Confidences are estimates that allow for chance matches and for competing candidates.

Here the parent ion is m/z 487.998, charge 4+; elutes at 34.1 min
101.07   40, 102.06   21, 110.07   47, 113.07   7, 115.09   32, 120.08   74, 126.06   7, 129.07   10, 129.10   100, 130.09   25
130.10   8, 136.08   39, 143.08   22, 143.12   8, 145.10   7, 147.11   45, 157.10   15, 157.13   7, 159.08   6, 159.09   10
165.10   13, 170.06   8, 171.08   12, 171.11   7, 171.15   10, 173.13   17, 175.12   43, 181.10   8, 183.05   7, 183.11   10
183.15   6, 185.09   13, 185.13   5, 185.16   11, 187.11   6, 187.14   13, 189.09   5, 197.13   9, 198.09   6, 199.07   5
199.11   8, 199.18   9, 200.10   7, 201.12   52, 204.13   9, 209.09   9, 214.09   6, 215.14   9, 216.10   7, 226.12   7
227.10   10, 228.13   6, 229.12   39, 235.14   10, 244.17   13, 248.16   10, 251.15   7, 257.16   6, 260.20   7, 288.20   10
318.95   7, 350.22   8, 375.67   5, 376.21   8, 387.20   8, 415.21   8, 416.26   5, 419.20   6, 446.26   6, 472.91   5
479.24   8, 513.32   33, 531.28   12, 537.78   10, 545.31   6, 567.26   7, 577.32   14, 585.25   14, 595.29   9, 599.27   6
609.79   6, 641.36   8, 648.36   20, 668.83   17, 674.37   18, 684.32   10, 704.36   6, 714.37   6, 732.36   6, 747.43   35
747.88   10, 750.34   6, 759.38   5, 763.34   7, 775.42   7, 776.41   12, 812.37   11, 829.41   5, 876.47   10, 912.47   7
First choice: AAQSPSSSAHLHTPETSLK (0.99)
PTMs: none; Chemical formula: C82H133N25O30; Matched intensity: 30%; Bond coverage: 10 of 18; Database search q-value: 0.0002; From protein: IP13307p (CG15415, Q4V527); Protein positions: 443-461
Fragment matches: 101.07 is imm. Q; 102.06 is imm. E; 110.07 is imm. H; 115.09 is a2; 129.10 is y1-H2O; 130.09 is y1-NH3; 143.08 is b2; 147.11 is y1; 260.20 is y2; 531.28 is y15+++; 577.32 is y5; 674.37 is y6; 704.36 is y13++; 747.88 is y14++; 775.42 is y7; 912.47 is y8

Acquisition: The sample is from Drosophila melanogaster. The proteins were cleaved with trypsin. The measurements used Q Exactive as the mass spectrometer and HCD for fragmentation.